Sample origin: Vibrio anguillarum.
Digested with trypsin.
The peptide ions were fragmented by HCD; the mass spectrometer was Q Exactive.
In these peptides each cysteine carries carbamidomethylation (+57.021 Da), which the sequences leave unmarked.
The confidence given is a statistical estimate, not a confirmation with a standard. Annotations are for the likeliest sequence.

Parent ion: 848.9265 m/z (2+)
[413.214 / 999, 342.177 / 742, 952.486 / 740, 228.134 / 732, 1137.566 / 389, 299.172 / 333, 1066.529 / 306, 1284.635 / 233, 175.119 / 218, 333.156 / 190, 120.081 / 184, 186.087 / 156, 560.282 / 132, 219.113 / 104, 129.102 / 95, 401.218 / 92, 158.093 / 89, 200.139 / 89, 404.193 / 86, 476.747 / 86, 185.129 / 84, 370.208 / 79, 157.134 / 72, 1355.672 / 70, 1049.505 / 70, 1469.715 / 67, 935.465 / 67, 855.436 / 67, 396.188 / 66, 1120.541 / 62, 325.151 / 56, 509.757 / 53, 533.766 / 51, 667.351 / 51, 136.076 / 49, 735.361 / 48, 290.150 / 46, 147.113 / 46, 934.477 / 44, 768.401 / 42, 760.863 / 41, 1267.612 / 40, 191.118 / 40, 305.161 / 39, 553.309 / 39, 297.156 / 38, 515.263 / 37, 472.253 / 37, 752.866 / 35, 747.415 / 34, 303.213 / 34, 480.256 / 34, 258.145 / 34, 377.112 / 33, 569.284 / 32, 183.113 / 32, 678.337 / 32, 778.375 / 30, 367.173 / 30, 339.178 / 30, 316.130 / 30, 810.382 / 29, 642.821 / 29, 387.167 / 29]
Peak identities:
mz,ion
175.12,y1
303.21,y2
553.31,y4
667.35,y5
768.40,y6
855.44,y7
952.49,y8
476.75,y8^2+
1066.53,y9
533.77,y9^2+
1137.57,y10
569.28,y10^2+
1284.64,y11
642.82,y11^2+
1355.67,y12
678.34,y12^2+
1469.72,y13
735.36,y13^2+
228.13,b2
342.18,b3
413.21,b4
560.28,b5
158.09,y1-17
934.48,y8-18
935.47,y8-17
1049.51,y9-17
1120.54,y10-17
1267.61,y11-17
325.15,b3-17
396.19,b4-17
752.87,b14-18^2+
200.14,a2
186.09,int. NA
191.12,int. AF-28
219.11,int. AF
290.15,int. AFA
299.17,int. INA
333.16,int. NAF
404.19,int. NAFA
120.08,immonium F
136.08,immonium Y
Top candidate: (+43.01)-AINAFANPSTNSYKR (90%)
PTMs: carbamylation on the N-terminus
Chemical formula: C73H113N23O24
Calculated monoisotopic mass: 1695.8329 Da
Mass error: +3.3 ppm
Bond coverage: 12 of 14
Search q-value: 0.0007
Observed mass: 1695.838 Da